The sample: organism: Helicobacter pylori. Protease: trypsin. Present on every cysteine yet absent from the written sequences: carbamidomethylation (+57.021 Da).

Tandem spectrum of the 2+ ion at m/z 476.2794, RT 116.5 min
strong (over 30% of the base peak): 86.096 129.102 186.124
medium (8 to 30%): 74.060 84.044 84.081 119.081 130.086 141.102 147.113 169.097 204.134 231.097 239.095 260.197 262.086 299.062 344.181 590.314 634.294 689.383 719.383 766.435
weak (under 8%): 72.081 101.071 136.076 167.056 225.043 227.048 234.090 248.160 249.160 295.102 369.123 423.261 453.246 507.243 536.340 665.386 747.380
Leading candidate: GKTEIYLK
Match confidence: 0.99
Formula: C44H74N10O13
Monoisotopic mass: 950.5437 Da
Mass error: +0.6 ppm
Matched intensity: 62%
Bond coverage: 6 of 7
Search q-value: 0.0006
Species: Helicobacter pylori
Stretches of unproven order: G1-K2
Interpreted peaks:
74.060: imm(T)
84.044: imm(E-H2O)
84.081: imm(K-NH3)
86.096: imm(L/I)
129.102: y1-H2O+
130.086: y1-NH3+
136.076: imm(Y)
147.113: y1+
169.097: b2-NH3+
186.124: b2+
260.197: y2+
344.181: internal TEI
423.261: y3+
507.243: internal TEIY
536.340: y4+
665.386: y5+
766.435: y6+